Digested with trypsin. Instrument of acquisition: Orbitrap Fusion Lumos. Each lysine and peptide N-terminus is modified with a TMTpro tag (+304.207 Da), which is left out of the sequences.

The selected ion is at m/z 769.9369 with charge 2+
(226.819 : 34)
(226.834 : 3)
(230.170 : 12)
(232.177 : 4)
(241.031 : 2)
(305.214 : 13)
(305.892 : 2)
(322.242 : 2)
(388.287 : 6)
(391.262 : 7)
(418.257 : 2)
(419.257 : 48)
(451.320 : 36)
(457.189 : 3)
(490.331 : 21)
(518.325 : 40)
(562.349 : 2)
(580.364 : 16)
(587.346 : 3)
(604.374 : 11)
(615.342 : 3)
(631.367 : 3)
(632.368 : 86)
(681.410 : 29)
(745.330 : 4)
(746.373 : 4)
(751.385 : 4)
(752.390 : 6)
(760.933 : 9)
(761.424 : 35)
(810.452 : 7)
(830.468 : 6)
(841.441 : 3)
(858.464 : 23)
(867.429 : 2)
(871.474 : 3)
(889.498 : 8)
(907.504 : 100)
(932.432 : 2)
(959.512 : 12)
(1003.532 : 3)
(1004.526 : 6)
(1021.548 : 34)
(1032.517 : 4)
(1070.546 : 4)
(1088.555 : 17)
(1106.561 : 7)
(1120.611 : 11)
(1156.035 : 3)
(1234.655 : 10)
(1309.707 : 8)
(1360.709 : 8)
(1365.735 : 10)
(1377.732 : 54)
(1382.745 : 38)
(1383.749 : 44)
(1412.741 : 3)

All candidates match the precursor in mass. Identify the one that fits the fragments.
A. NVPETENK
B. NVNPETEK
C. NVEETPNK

Final answer: B, NVNPETEK. Matched b and y ions by option: 6 for A, 13 for B and 6 for C.

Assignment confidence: confident
Assigned peaks:
305.214 → tag ion
391.262 → a1
419.257 → b1
451.320 → y1
457.189 → PETE internal
490.331 → a2
518.325 → b2
562.349 → y2-H2O
580.364 → y2
604.374 → a3
615.342 → b3-NH3
632.368 → b3
681.410 → y3
760.933 → parent-H2O 2+
761.424 → parent-NH3 2+
810.452 → y4
830.468 → a5
841.441 → b5-NH3
858.464 → b5
889.498 → y5-H2O
907.504 → y5
959.512 → b6
1003.532 → y6-H2O
1004.526 → y6-NH3
1021.548 → y6
1070.546 → b7-H2O
1088.555 → b7
1120.611 → y7